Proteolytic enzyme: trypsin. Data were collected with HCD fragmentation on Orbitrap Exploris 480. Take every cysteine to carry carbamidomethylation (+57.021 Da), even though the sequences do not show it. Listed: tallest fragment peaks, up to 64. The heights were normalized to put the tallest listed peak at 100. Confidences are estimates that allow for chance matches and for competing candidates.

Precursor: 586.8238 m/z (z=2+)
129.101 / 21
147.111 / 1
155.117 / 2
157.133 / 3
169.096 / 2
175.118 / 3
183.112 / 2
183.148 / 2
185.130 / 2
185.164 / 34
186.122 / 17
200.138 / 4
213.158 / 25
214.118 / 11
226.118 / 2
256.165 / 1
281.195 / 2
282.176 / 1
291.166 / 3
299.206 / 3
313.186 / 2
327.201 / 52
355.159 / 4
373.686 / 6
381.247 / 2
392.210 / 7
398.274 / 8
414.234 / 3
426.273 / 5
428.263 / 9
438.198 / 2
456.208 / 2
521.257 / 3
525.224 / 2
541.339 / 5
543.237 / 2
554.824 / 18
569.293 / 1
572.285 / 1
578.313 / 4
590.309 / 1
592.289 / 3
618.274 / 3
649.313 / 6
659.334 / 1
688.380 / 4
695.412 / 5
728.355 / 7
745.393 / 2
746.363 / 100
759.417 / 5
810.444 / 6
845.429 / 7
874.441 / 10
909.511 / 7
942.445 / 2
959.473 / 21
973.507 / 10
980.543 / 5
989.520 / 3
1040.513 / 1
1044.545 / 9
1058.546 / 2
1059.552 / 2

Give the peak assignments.
175.118 y1 | 428.263 y4 | 541.339 y5 | 688.380 y6 | 759.417 y7 | 874.441 y8 | 973.507 y9 | 1044.545 y10 | 200.138 b2 | 299.206 b3 | 414.234 b4 | 745.393 b7 | 695.412 y7-CH4SO | 810.444 y8-CH4SO | 909.511 y9-CH4SO | 980.543 y10-CH4SO | 183.112 b2-NH3 | 281.195 b3-H2O | 282.176 b3-NH3 | 728.355 b7-NH3 | 554.824 prec-CH4SO++ | 578.313 prec-NH3++

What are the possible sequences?
1) KAVDAM[Oxidation]IPVGR	very high